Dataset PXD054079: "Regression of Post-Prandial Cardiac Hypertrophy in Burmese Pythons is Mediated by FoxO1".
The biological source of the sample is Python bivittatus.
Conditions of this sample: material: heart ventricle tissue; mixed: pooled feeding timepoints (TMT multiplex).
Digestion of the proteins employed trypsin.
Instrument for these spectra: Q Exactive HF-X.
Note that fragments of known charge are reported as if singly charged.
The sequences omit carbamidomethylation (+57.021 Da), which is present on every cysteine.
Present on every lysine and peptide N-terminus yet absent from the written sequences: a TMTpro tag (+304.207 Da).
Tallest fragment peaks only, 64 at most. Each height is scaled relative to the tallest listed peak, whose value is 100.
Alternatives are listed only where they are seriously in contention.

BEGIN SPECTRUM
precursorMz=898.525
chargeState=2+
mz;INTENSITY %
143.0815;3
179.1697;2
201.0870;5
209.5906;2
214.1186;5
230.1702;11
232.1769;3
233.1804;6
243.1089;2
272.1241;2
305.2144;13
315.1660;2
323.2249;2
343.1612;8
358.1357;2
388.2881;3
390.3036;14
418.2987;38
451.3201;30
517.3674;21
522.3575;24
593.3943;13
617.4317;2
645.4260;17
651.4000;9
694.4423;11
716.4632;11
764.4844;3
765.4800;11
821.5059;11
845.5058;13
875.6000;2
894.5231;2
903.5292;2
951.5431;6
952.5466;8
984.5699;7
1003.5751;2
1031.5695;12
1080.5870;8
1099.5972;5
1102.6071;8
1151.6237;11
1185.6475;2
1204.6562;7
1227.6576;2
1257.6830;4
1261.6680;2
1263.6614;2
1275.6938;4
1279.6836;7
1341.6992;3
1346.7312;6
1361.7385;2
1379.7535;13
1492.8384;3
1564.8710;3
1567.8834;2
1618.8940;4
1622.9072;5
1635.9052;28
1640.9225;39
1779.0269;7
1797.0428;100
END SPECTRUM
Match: IVQAEGEATAAK (very strong, 99%)
Modified residues: only the fixed ones | Theoretical neutral mass: 1795.0337 Da | Share of listed intensity explained: 47% | Backbone bonds with an ion: 11 of 11 | From protein: Prohibitin (PHB2, A0A9F2QA07) | Measured neutral mass: 1795.035 Da | Stretches of unproven order: none
Peak annotations:
143.0815  internal AA
201.0870  internal AE
305.2144  whole tag
315.1660  internal ATAA
390.3036  a1
418.2987  b1
451.3201  y1
517.3674  b2
522.3575  y2
593.3943  y3
617.4317  a3
645.4260  b3
694.4423  y4
716.4632  b4
765.4800  y5
845.5058  b5
894.5231  y6
951.5431  y7
1003.5751  a7
1031.5695  b7
1080.5870  y8
1102.6071  b8
1151.6237  y9
1185.6475  b9-H2O
1261.6680  y10-H2O
1279.6836  y10